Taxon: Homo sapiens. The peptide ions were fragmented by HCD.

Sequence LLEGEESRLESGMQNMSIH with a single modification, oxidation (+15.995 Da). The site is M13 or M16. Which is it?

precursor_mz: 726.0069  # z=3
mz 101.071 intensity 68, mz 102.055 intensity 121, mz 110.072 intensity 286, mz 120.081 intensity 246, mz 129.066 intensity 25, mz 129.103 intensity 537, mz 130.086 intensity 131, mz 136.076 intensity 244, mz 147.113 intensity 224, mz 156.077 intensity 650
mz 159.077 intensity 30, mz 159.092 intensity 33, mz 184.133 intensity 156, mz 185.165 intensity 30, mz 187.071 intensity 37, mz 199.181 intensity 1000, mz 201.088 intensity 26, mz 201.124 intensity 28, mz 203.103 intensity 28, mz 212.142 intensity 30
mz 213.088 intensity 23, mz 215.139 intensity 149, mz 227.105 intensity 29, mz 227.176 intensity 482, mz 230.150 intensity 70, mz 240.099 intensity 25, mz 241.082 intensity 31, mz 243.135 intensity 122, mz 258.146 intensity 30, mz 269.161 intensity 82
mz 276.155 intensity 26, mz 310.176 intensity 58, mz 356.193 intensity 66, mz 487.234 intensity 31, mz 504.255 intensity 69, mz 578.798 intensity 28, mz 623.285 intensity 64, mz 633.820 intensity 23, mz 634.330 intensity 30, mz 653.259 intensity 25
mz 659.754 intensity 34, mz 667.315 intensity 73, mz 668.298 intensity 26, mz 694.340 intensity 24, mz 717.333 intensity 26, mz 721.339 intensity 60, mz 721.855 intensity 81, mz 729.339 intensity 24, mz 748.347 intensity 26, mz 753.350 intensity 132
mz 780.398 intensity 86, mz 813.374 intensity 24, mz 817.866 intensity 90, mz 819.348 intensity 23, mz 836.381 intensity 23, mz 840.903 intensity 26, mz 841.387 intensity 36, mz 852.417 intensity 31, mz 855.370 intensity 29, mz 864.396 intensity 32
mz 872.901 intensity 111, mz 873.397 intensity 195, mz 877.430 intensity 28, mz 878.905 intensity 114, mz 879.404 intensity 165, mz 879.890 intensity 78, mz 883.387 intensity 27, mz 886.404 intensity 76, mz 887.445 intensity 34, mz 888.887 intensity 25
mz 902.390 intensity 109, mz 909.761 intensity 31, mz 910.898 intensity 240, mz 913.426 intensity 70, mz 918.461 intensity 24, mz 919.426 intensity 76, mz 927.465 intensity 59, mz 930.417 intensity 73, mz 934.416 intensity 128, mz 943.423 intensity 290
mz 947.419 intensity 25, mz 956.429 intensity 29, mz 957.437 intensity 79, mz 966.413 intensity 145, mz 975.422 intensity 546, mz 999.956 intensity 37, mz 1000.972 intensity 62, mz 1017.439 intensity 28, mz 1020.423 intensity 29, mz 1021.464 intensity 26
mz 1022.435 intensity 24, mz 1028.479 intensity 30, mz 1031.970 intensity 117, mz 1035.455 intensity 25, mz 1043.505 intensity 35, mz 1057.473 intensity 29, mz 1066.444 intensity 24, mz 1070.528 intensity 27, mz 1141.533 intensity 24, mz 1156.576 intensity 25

Take y4 at 487.234 and y6 at 729.339: this evidence fits M13 and not M16. The site is M13, that is, LLEGEESRLESGM[Oxidation]QNMSIH.

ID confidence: near certain
Annotated peaks:
m/z 199.181: a2
m/z 156.077: y1
m/z 975.422: y17^2+
m/z 227.176: b2
m/z 943.423: y17-CH4SO^2+
m/z 110.072: Imm-H
m/z 215.139: internal-LE-CO
m/z 966.413: y17-H2O^2+
m/z 753.350: y13^2+
m/z 243.135: internal-LE
m/z 102.055: Imm-E
m/z 1031.970: y18^2+
m/z 902.390: b16-NH3^2+
m/z 817.866: y14^2+
m/z 269.161: y2
m/z 101.071: Imm-Q
m/z 356.193: y3
m/z 187.071: internal-EG
m/z 487.234: y4
m/z 159.077: internal-EG-CO
m/z 1020.423: y9
m/z 956.429: y9-CH4SO
m/z 578.798: b10^2+
m/z 201.124: internal-SI
m/z 1156.576: b10
m/z 729.339: y6
m/z 836.381: b15-H2O^2+